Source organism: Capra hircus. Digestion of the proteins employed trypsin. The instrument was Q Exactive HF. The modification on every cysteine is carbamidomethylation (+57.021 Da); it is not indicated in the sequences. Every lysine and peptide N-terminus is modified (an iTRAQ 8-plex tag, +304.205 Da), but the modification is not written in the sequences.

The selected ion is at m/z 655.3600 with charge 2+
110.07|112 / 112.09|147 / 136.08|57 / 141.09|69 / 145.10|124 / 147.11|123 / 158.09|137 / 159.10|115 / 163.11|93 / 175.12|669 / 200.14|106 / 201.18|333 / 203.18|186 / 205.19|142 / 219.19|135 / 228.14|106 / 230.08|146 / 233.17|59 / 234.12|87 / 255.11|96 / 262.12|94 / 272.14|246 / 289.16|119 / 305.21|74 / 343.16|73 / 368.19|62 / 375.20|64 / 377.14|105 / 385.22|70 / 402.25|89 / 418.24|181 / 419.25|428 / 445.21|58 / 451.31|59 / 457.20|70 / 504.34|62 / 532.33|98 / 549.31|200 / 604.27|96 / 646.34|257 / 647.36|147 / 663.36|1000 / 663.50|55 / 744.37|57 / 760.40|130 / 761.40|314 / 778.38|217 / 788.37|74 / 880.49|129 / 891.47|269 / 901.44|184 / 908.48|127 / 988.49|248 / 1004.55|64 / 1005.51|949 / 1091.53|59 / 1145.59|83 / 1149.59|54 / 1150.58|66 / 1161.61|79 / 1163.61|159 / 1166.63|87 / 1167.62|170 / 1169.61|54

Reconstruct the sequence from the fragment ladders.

Precursor: m/z 655.3600; charge: 2+; neutral mass: 1308.705 Da.

In the y series, reading runs from the C-terminus and begins at water plus a proton (19.018):
y1 175.12: +156.10 = R
y2 289.16: +114.04 = N
y3 402.25: +113.09 = L/I
y4 549.31: +147.06 = F
y5 663.36: +114.05 = N
y6 778.38: +115.02 = D
y7 891.47: +113.09 = L/I
From the end of the y ladder to the whole peptide (MH+): 418.24 = N with the terminal +304.21

The b ladder begins at 1.007 (a proton) and is read from the N-terminus:
b1 419.25: +418.24 = N with the terminal +304.21
b2 532.33: +113.08 = L/I
b3 647.36: +115.03 = D
b4 761.40: +114.04 = N
b5 908.48: +147.08 = F
Interval from the last b ion to the full peptide (MH+ less H2O): 383.22 = residues not identified by this step

The sequence assigned to this spectrum is NIDNFLNR, and its computed mass is 1308.709 Da. The steps do not tell L from I, so the letters chosen there are not shown by the ladders.

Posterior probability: 0.99
Ions assigned: 663.36 -> y_5, 175.12 -> y_1, 419.25 -> b_1, 761.40 -> b_4, 891.47 -> y_7, 646.34 -> y_5-NH3, 272.14 -> y_2-NH3, 778.38 -> y_6, 549.31 -> y_4, 112.09 -> imm R-NH3, 647.36 -> b_3, 230.08 -> int. DN, 158.09 -> y_1-NH3, 880.49 -> a_5, 908.48 -> b_5, 289.16 -> y_2, 228.14 -> int. LN, 200.14 -> int. LN-CO, 377.14 -> int. DNF, 532.33 -> b_2, 262.12 -> int. NF, 402.25 -> y_3, 234.12 -> int. NF-CO, 343.16 -> int. IDN, 385.22 -> y_3-NH3, 375.20 -> int. NFL, 1004.55 -> b_6-NH3, 504.34 -> a_2, 744.37 -> b_4-NH3